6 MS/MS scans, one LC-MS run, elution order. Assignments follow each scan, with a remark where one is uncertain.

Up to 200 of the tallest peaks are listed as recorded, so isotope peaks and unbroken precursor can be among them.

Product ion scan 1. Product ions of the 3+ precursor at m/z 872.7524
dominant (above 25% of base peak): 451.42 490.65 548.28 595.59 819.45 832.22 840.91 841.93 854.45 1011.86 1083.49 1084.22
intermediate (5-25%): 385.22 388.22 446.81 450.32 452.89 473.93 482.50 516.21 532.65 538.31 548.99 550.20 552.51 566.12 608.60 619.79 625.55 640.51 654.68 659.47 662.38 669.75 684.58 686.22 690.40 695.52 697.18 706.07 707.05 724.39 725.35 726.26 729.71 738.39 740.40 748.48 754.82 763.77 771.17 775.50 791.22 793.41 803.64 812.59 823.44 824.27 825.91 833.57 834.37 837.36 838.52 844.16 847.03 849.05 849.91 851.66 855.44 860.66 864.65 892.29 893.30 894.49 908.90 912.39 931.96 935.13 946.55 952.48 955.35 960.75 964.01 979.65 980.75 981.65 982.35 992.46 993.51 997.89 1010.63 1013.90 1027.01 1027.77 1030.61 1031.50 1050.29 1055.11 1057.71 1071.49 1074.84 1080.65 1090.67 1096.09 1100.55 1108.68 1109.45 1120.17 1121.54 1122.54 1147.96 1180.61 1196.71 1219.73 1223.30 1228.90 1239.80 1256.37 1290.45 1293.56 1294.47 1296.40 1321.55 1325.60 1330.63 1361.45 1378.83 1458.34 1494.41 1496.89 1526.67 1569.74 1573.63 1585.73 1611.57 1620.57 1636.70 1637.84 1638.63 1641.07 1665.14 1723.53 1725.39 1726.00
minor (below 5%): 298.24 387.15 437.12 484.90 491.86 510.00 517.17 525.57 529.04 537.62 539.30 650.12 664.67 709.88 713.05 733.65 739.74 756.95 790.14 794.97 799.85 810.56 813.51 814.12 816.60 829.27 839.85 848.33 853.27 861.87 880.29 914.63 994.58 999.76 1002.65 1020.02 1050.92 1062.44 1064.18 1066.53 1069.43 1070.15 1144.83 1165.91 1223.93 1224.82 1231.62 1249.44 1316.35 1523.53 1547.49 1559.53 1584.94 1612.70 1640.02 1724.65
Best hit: [+304.2071]-EN[+0.9840]GTDAVQEEEESPAEGSK[+304.2071] as its M+1 isotope (strong)
Species: Mus musculus; Precursor neutral mass: 2615.235 Da (M+1 peak)
Interpreted peaks: 446.81 = y6^2+; 451.42 = y1; 538.31 = y2; 539.30 = y2 isotope; 595.59 = y3; 619.79 = y9^2+; 724.39 = y4; 725.35 = y4 isotope; 812.59 = y12^2+; 893.30 = b6; 894.49 = b6 isotope; 955.35 = y15^2+; 979.65 = y7; 992.46 = b7; 993.51 = b7 isotope; 1030.61 = b17-H2O^2+; 1108.68 = y8; 1636.70 = b12

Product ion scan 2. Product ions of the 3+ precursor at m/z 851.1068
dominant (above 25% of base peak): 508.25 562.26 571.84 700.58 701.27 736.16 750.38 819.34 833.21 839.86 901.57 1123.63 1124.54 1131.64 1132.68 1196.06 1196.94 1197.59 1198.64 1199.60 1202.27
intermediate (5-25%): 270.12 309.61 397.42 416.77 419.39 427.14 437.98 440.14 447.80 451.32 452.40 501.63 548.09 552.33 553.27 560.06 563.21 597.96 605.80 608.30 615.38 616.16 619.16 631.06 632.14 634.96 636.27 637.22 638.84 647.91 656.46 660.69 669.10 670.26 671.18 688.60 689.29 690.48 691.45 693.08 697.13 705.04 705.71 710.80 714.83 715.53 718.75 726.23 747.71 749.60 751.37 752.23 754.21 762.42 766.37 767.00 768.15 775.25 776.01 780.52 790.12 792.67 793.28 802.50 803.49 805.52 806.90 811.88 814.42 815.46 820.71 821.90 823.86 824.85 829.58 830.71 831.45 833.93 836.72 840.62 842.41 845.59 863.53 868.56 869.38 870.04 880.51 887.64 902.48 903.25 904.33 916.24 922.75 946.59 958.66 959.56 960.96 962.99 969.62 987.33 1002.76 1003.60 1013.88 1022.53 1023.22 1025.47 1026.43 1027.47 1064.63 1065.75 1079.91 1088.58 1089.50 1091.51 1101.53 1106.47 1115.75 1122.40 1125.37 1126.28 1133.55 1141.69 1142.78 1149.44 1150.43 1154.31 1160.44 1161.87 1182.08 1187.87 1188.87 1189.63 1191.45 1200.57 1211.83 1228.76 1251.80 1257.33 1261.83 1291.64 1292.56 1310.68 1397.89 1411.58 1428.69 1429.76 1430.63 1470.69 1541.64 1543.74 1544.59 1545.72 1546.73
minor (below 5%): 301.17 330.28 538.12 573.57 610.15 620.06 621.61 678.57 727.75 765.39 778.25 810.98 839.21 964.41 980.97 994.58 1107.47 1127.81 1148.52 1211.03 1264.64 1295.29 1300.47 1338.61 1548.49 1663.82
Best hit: [+304.2071]-PVC[+57.0215]NQVEC[+57.0215]HPYLNQGK[+304.2071] (very strong)
Species: Mus musculus; Precursor neutral mass: 2550.299 Da
Interpreted peaks: 451.32 = y1; 508.25 = y2; 631.06 = y8^2+ or y13^3+; 636.27 = y3; 710.80 = y9^2+; 714.83 = b9^2+; 750.38 = y4; 751.37 = y4 isotope; 775.25 = y10^2+ or b4; 863.53 = y5; 901.57 = b12^2+; 958.66 = b13^2+; 1022.53 = b14^2+; 1026.43 = y6 or y14^2+; 1123.63 = y7; 1124.54 = y7 isotope; 1131.64 = b7; 1132.68 = b7 isotope; 1291.64 = b8; 1292.56 = b8 isotope; 1428.69 = b9; 1429.76 = b9 isotope

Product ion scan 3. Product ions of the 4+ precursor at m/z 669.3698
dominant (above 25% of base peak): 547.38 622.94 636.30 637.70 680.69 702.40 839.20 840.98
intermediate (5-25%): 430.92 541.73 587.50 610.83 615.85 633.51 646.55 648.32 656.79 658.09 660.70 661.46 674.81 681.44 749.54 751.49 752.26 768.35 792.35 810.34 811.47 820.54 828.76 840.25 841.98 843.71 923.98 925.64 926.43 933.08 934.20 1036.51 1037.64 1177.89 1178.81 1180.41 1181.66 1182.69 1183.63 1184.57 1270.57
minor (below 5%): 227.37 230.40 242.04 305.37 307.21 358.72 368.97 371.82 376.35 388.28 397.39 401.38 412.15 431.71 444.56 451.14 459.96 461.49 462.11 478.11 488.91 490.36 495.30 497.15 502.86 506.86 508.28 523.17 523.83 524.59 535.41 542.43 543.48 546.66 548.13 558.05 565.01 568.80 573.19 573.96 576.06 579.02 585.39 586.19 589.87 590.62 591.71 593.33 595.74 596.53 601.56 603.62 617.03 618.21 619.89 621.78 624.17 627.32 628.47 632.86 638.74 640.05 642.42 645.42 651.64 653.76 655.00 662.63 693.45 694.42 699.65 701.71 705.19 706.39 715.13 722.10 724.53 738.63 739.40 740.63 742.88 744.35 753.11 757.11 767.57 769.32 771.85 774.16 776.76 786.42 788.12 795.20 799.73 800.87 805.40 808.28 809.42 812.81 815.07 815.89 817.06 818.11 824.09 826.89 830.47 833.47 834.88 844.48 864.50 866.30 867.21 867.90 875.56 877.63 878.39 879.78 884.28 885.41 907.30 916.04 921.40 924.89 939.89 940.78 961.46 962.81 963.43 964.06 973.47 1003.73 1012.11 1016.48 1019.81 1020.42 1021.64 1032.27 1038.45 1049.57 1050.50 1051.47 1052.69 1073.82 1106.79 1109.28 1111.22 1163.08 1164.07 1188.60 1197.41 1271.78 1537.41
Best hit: [+304.2071]-AFLSSPEHVNRPINGN[+0.9840]GK[+304.2071]Q (weak) / [+304.2071]-AFLSSPEHVN[+0.9840]RPINGNGK[+304.2071]Q (very weak) / [+304.2071]-AFLSSPEHVNRPINGNGK[+304.2071]Q[+0.9840] (very weak)
Same sequence; the site is what is uncertain.
Precursor neutral mass: 2673.450 Da
Interpreted peaks for the leading candidate: 495.30 = a2; 547.38 = b12^3+ or y12^3+; 587.50 = b8^2+; 636.30 = y3 or b3; 680.69 = y16^3+ or b16^3+; 751.49 = y4 or y11^2+; 808.28 = y5; 809.42 = y5 isotope; 810.34 = b5; 820.54 = b12^2+; 933.08 = y14^2+; 1036.51 = b7

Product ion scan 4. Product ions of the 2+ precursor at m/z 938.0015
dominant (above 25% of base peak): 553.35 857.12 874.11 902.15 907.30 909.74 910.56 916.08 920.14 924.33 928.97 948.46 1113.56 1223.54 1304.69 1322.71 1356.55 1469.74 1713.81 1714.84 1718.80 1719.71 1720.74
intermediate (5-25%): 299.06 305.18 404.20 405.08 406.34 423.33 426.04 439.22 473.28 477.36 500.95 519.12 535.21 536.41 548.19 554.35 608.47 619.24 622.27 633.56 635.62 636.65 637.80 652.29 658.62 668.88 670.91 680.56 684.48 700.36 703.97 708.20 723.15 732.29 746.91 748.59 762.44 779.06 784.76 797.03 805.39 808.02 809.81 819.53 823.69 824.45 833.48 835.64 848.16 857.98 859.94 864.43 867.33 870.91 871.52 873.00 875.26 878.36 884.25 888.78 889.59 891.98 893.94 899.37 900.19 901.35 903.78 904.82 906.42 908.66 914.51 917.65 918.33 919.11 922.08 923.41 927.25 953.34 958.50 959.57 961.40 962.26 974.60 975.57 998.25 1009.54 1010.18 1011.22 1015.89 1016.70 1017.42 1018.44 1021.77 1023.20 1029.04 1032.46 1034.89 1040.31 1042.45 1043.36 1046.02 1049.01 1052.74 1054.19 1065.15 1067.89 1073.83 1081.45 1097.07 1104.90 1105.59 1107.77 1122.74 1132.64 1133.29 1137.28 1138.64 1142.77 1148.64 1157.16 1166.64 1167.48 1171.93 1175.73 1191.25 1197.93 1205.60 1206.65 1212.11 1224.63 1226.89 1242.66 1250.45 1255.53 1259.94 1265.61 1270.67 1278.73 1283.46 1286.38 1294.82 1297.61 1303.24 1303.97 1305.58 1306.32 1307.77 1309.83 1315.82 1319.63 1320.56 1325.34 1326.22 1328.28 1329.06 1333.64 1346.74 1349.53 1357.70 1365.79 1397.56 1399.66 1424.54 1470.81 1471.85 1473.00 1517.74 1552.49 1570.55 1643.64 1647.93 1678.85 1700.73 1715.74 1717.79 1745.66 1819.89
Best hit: [+304.2071]-TLNEADCATVPPAIR (very strong)
Species: Mus musculus; Precursor neutral mass: 1873.988 Da
Interpreted peaks: 406.34 = b1; 439.22 = y4-NH3; 553.35 = y5; 554.35 = y5 isotope; 652.29 = y6; 762.44 = b4; 833.48 = b5; 928.97 = precursor-H2O^2+; 948.46 = b6; 1042.45 = y10; 1043.36 = y10 isotope; 1113.56 = y11; 1205.60 = b9-H2O; 1223.54 = b9; 1242.66 = y12; 1304.69 = b10-H2O; 1322.71 = b10; 1356.55 = y13; 1357.70 = y13 isotope; 1469.74 = y14; 1470.81 = y14 isotope

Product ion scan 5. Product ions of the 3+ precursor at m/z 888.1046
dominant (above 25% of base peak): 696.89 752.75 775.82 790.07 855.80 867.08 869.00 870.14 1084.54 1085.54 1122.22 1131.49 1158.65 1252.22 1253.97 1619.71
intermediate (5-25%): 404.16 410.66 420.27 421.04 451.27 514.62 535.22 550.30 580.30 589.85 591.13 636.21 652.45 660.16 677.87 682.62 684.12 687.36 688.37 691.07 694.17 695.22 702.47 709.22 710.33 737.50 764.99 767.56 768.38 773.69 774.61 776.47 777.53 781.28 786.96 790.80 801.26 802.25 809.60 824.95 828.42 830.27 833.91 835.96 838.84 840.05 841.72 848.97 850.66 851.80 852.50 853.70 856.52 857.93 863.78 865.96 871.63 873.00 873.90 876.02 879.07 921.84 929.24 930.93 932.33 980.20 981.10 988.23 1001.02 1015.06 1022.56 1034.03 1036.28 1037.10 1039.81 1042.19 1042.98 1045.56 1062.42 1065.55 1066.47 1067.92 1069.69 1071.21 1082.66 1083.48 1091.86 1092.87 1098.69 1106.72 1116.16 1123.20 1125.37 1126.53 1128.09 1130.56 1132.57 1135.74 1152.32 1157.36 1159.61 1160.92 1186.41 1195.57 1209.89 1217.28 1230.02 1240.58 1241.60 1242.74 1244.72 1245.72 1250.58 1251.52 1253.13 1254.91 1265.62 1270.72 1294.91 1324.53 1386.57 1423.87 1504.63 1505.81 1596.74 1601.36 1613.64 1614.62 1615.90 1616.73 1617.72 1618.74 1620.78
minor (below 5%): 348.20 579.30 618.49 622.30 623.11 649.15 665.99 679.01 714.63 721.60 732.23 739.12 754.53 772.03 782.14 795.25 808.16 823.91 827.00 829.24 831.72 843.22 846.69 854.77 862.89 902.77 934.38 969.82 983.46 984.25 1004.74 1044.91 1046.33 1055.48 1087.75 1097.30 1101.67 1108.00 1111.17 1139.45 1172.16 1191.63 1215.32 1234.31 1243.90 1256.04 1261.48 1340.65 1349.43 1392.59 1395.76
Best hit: [+304.2071]-N[+0.9840]GNPNGEGLPHWPEYDEK[+304.2071] (moderate) / [+304.2071]-NGNPN[+0.9840]GEGLPHWPEYDEK[+304.2071] (very weak)
Same sequence; the site is what is uncertain.
Species: Mus musculus; Precursor neutral mass: 2661.292 Da
Interpreted peaks for the leading candidate: 420.27 = b1; 451.27 = y1; 696.89 = b11^2+; 752.75 = y9^2+; 790.07 = b12^2+; 838.84 = b13^2+; 930.93 = y13^2+; 988.23 = y14^2+; 1042.19 = b16^2+; 1045.56 = b8; 1084.54 = y6; 1085.54 = y6 isotope; 1106.72 = b17^2+; 1122.22 = y17^2+; 1158.65 = b9; 1159.61 = b9 isotope; 1270.72 = y7; 1504.63 = y9; 1505.81 = y9 isotope

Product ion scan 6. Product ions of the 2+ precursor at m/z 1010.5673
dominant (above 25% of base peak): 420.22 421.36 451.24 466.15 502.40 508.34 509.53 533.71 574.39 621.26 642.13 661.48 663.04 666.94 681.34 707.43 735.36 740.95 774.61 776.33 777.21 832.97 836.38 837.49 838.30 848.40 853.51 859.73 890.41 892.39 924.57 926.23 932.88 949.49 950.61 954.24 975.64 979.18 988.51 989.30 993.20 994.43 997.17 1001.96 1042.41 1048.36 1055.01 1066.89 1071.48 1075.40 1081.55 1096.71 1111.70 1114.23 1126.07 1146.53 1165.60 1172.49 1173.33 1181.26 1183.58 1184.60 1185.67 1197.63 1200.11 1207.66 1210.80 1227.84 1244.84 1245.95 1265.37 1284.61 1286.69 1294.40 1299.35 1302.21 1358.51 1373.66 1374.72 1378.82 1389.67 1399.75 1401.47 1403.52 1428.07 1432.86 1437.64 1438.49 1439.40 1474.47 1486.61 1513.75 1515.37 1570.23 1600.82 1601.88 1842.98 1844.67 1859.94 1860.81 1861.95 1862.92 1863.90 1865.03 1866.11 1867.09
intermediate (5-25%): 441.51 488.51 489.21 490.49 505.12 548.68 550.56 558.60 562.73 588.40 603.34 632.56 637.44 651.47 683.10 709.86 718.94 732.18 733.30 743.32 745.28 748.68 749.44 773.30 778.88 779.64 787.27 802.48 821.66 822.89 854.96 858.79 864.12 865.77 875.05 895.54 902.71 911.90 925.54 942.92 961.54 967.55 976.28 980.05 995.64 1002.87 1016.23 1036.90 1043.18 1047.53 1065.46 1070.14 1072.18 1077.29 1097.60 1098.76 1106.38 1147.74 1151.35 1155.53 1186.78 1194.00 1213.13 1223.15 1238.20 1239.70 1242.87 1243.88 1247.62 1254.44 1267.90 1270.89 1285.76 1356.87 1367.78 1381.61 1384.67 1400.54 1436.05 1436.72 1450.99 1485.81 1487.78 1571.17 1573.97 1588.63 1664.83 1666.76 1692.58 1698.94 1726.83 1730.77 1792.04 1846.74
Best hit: no confident match
Precursor neutral mass: 2019.120 Da

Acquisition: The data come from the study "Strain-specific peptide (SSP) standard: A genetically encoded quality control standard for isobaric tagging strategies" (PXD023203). The sample analysed here came from Mus musculus. A TMTpro 16-plex reference sample built from liver proteomes of eight genetically divergent mouse strains serves as a standard to measure reporter-ion interference, using peptides carrying strain-specific missense variants. The same mixed standard was injected in triplicate with three acquisition methods (high-resolution MS2, SPS-MS3, real-time-search MS3), each with and without FAIMS ion mobility. Mouse liver proteins digested with trypsin, peptides labelled with TMTpro 16-plex, pooled 1:1 across channels, C18 SPE; Orbitrap Eclipse LC-MS with hrMS2, SPS-MS3 or RTS-MS3 acquisition, with or without FAIMS. Cleavage enzyme: trypsin. MS instrument: Orbitrap Eclipse | fragmentation: CID. MS2 resolution: low (0.5 m/z tolerance).